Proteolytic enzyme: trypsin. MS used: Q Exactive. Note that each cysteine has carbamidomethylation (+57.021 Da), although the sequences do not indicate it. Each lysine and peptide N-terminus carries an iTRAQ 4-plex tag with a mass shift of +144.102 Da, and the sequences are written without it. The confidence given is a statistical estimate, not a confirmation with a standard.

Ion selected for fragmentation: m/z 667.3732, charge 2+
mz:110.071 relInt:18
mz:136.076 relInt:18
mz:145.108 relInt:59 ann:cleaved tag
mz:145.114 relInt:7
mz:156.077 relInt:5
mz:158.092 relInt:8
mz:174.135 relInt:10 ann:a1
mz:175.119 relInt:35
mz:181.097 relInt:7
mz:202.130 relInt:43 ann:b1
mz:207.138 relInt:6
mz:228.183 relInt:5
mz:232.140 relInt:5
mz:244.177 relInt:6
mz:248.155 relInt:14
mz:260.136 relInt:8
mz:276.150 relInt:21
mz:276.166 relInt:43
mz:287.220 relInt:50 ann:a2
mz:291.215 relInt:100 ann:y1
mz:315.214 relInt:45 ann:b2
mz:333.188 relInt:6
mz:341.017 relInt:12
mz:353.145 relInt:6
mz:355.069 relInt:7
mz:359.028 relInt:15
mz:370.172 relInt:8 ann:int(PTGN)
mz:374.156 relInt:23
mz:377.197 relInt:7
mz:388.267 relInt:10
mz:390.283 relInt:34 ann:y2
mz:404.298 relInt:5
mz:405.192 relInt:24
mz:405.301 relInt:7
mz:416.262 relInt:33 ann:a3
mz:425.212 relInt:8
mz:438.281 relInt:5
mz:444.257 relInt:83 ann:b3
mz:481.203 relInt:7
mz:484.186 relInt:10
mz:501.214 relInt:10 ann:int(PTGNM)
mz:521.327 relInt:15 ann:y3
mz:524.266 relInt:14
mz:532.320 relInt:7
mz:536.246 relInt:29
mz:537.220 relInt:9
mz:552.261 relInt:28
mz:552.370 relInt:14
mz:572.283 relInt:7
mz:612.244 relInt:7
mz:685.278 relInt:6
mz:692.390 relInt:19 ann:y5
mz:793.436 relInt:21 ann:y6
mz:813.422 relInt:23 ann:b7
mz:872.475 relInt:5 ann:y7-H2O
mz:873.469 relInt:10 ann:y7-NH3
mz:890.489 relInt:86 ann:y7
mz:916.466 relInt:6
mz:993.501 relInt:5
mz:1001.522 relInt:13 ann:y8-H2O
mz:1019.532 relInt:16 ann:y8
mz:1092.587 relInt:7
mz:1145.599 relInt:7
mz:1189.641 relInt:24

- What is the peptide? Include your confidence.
  1. GIEPTGNMVK | high, 99%

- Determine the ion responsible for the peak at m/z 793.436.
  Peak m/z 793.436 -> y6: the last 6 residues (TGNMVK), charge 1+.

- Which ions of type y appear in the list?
  y1, y2, y3, y5, y6, y7 and y8.

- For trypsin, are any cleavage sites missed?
  There are none.